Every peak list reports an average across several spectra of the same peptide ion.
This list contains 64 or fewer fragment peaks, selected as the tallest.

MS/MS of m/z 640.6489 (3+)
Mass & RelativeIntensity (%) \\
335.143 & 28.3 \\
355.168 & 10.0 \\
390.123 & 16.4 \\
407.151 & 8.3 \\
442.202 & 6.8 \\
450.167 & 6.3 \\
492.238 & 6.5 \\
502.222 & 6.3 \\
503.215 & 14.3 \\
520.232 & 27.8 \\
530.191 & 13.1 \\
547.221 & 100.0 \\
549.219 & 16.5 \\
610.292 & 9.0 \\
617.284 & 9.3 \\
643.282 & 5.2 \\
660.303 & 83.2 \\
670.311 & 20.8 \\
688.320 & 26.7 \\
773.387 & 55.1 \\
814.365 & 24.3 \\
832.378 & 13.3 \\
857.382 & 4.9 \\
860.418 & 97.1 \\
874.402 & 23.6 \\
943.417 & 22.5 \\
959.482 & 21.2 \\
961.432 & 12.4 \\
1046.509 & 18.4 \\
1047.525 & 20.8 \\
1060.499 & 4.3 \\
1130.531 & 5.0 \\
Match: QYDLPAWSVSILPDC[Carbamidomethyl]R - secure
Modified residues: carbamidomethylation on C15; Formula: C86H130N22O26S; Bond coverage: 12 of 15; Stretches of unproven order: Q1-D3, C15-R16
Fragment assignments: {"y2": 335.143, "int. PAW": 355.168, "b3-NH3": 390.123, "b3": 407.151, "int. PAWS": 442.202, "y3": 450.167, "a4": 492.238, "b4-H2O": 502.222, "b4": 520.232, "y4-NH3": 530.191, "y4": 547.221, "b5": 617.284, "y5-NH3": 643.282, "y5": 660.303, "b6-H2O": 670.311, "b6": 688.320, "y6": 773.387, "b7-NH3": 857.382, "y7": 860.418, "b7": 874.402, "b8-H2O": 943.417, "y8": 959.482, "b8": 961.432, "y9": 1046.509, "y9 isotope": 1047.525, "b9": 1060.499}

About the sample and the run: Origin (species): Zea mays. Dissociation method: CID.